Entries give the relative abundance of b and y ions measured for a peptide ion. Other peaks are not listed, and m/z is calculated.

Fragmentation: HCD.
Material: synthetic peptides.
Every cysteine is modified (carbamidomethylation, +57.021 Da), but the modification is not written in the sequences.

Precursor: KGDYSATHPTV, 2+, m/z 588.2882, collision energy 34
110.071 / 23 = imm H; 118.086 / 1 = y1; 186.124 / 5 = b2; 219.134 / 25 = y2; 301.151 / 12 = b3; 316.187 / 100 = y3; 430.698 / 21 = b8^2; 438.217 / 1 = y8^2; 453.246 / 6 = y4; 464.214 / 4 = b4
479.225 / 3 = b9^2; 529.749 / 17 = b10^2; 551.246 / 2 = b5; 554.293 / 3 = y5; 622.283 / 4 = b6; 625.330 / 3 = y6; 712.362 / 6 = y7; 723.331 / 16 = b7; 860.390 / 62 = b8; 875.426 / 5 = y8
957.442 / 1 = b9; 990.453 / 4 = y9; 1047.474 / 13 = y10

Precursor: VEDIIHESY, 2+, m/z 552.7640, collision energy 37
182.081 / 37 = y1; 229.118 / 73 = b2; 268.111 / 9 = y4^2; 269.113 / 11 = y2; 344.145 / 42 = b3; 381.195 / 5 = y6^2; 398.156 / 4 = y3; 457.229 / 6 = b4; 462.227 / 2 = b8^2; 535.215 / 100 = y4
570.313 / 1 = b5; 648.299 / 16 = y5; 707.372 / 2 = b6; 761.383 / 5 = y6; 836.415 / 2 = b7; 876.410 / 13 = y7; 923.447 / 1 = b8; 1005.452 / 8 = y8

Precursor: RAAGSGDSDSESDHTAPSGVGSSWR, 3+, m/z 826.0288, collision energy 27
175.119 / 4 = y1; 466.733 / 3 = y9^2; 502.251 / 2 = y10^2; 592.284 / 11 = y5; 615.284 / 14 = b7; 621.305 / 16 = y12^2; 678.818 / 3 = y13^2; 686.772 / 34 = b14^2; 722.334 / 7 = y14^2; 737.295 / 61 = b15^2
748.374 / 6 = y7; 772.814 / 55 = b16^2; 817.344 / 18 = b9; 821.340 / 4 = b17^2; 830.372 / 19 = y16^2; 835.406 / 5 = y8; 893.367 / 3 = b19^2; 931.401 / 7 = y18^2; 932.458 / 100 = y9; 942.901 / 7 = b20^2
1003.496 / 43 = y10; 1033.418 / 8 = b11; 1089.452 / 2 = y22^2; 1104.543 / 23 = y11; 1120.450 / 3 = b12; 1235.477 / 24 = b13; 1544.621 / 2 = b16

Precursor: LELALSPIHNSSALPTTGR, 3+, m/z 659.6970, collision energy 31
175.119 / 4 = y1; 232.140 / 3 = y2; 243.134 / 100 = b2; 266.148 / 12 = y5^2; 322.690 / 2 = y6^2; 333.188 / 3 = y3; 356.218 / 27 = b3; 427.255 / 15 = b4; 434.236 / 5 = y4; 531.289 / 70 = y5
540.339 / 3 = b5; 570.791 / 31 = y11^2; 588.325 / 2 = b11^2; 627.333 / 3 = y12^2; 631.841 / 1 = b12^2; 644.373 / 8 = y6; 667.359 / 5 = b13^2; 675.860 / 55 = y13^2; 715.410 / 7 = y7; 719.376 / 59 = y14^2
775.918 / 35 = y15^2; 802.442 / 10 = y8; 811.436 / 54 = y16^2; 867.979 / 69 = y17^2; 889.474 / 15 = y9; 932.500 / 8 = y18^2; 1003.517 / 18 = y10; 1140.576 / 9 = y11; 1253.660 / 2 = y12; 1333.711 / 5 = b13
1350.712 / 6 = y13; 1437.745 / 1 = y14; 1446.795 / 1 = b14

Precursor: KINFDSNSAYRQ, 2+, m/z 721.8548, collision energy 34
147.076 / 7 = y1; 242.186 / 16 = b2; 303.178 / 10 = y2; 356.229 / 9 = b3; 466.241 / 11 = y3; 503.298 / 4 = b4; 537.278 / 10 = y4; 544.244 / 1 = y9^2; 618.325 / 10 = b5; 624.310 / 17 = y5
648.820 / 7 = b11^2; 705.357 / 2 = b6; 738.353 / 14 = y6; 819.400 / 1 = b7; 825.385 / 71 = y7; 940.412 / 51 = y8; 977.469 / 3 = b9; 1087.480 / 38 = y9; 1140.532 / 2 = b10; 1201.523 / 100 = y10
1314.607 / 29 = y11

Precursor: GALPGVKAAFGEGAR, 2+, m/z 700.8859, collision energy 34
129.066 / 5 = b2; 175.119 / 13 = y1; 242.150 / 12 = b3; 303.178 / 17 = y3; 339.203 / 1 = b4; 396.224 / 3 = b5; 432.220 / 1 = y4; 453.743 / 14 = y9^2; 489.242 / 12 = y5; 495.293 / 4 = b6
503.277 / 4 = y10^2; 531.788 / 7 = y11^2; 580.315 / 100 = y12^2; 636.310 / 22 = y6; 636.857 / 8 = y13^2; 672.375 / 2 = y14^2; 694.425 / 1 = b8; 707.347 / 40 = y7; 778.384 / 78 = y8; 906.479 / 54 = y9
1005.548 / 8 = y10; 1062.569 / 21 = y11; 1159.622 / 64 = y12

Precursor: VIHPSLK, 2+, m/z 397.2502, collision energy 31
147.113 / 22 = y1; 213.160 / 11 = b2; 260.197 / 14 = y2; 291.174 / 63 = y5^2; 347.229 / 25 = y3; 347.716 / 11 = y6^2; 350.219 / 42 = b3; 444.282 / 100 = y4; 534.303 / 5 = b5; 581.341 / 45 = y5
647.388 / 1 = b6; 694.425 / 11 = y6

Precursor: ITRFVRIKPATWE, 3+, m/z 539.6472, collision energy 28
148.060 / 54 = y1; 215.139 / 1 = b2; 334.140 / 34 = y2; 371.240 / 1 = b3; 387.243 / 7 = b6^2; 435.187 / 3 = y3; 507.832 / 13 = b8^2; 518.309 / 2 = b4; 556.359 / 2 = b9^2; 591.877 / 42 = b10^2
603.277 / 3 = y5; 642.401 / 100 = b11^2; 735.441 / 84 = b12^2; 844.456 / 2 = y7